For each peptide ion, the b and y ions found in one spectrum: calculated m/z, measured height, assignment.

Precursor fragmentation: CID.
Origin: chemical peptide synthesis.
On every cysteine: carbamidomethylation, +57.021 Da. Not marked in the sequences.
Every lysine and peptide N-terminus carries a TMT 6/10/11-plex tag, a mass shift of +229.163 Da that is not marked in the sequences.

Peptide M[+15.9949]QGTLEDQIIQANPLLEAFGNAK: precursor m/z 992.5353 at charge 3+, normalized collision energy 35
(376.2757 587) <y1>
(377.2056 82) <b1>
(447.3128 237) <y2>
(505.2642 31) <b2>
(539.8083 41) <y8++>
(561.3558 371) <y3>
(562.2856 93) <b3>
(596.3504 10) <y9++>
(618.3773 999) <y4>
(644.8768 278) <y10++>
(663.3333 62) <b4>
(701.8983 93) <y11++>
(737.4168 72) <y12++>
(765.4457 711) <y5>
(776.4174 185) <b5>
(801.4460 175) <y13++>
(836.4828 505) <y6>
(857.9881 227) <y14++>
(905.4600 288) <b6>
(914.5302 144) <y15++>
(965.5254 793) <y7>
(978.5594 237) <y16++>
(1020.4869 72) <b7>
(1036.0729 31) <y17++>
(1078.6094 196) <y8>
(1100.5942 82) <y18++>
(1148.5455 206) <b8>
(1157.1362 103) <y19++>
(1191.6935 62) <y9>
(1236.1708 82) <y21++>
(1261.6295 484) <b9>
(1288.7462 546) <y10>
(1300.2001 165) <y22++>
(1374.7136 659) <b10>
(1402.7892 330) <y11>
(1473.8263 93) <y12>
(1502.7722 165) <b11>
(1573.8093 422) <b12>
(1601.8849 124) <y13>
(1687.8523 598) <b13>
(1714.9690 21) <y14>
(1828.0530 93) <y15>
(1897.9891 51) <b15>

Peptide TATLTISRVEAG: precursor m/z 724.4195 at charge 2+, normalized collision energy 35
(331.2179 140) <b1>
(402.2550 120) <b2>
(503.3027 190) <b3>
(523.7957 60) <y10++>
(531.2885 40) <y5>
(537.3295 380) <b8++>
(586.8636 110) <b9++>
(616.3867 250) <b4>
(618.3206 120) <y6>
(651.3849 999) <b10++>
(686.9035 410) <b11++>
(717.4344 140) <b5>
(731.4046 90) <y7>
(830.5185 180) <b6>
(832.4523 290) <y8>
(917.5505 130) <b7>
(945.5364 230) <y9>
(1046.5841 300) <y10>
(1073.6516 30) <b8>
(1117.6212 400) <y11>
(1172.7201 10) <b9>

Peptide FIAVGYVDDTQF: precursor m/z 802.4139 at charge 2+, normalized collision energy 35
(294.1448 59) <y2>
(377.2386 118) <b1>
(395.1925 29) <y3>
(490.3227 441) <b2>
(510.2195 29) <y4>
(561.3598 411) <b3>
(625.2464 191) <y5>
(660.4282 852) <b4>
(717.4497 191) <b5>
(724.3148 426) <y6>
(880.5130 999) <b6>
(887.3781 59) <y7>
(944.3996 397) <y8>
(979.5814 940) <b7>
(1043.4680 220) <y9>
(1094.6084 176) <b8>
(1114.5051 206) <y10>
(1209.6353 191) <b9>
(1227.5892 44) <y11>
(1310.6830 294) <b10>

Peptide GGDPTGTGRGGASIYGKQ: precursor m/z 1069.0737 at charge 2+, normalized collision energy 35
(459.2401 140) <b3>
(561.3558 10) <y3>
(724.4191 30) <y4>
(815.4097 10) <b7>
(817.4102 30) <b16++>
(837.5032 10) <y5>
(839.9573 999) <y15++>
(924.5352 20) <y6>
(925.9816 10) <y17++>
(995.5723 100) <y7>
(1028.5322 40) <b9>
(1052.5938 30) <y8>
(1109.6152 30) <y9>
(1322.7378 10) <y11>
(1678.9073 140) <y15>

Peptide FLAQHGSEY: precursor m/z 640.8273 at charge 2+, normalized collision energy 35
(311.1237 10) <y2>
(377.2386 20) <b1>
(413.7423 160) <b5++>
(442.2530 240) <b6++>
(455.1772 10) <y4>
(485.7690 340) <b7++>
(490.3227 40) <b2>
(550.2903 999) <b8++>
(561.3598 90) <b3>
(592.2361 130) <y5>
(689.4184 350) <b4>
(791.3318 20) <y7>
(826.4773 160) <b5>
(883.4988 30) <b6>
(904.4159 10) <y8>
(970.5308 10) <b7>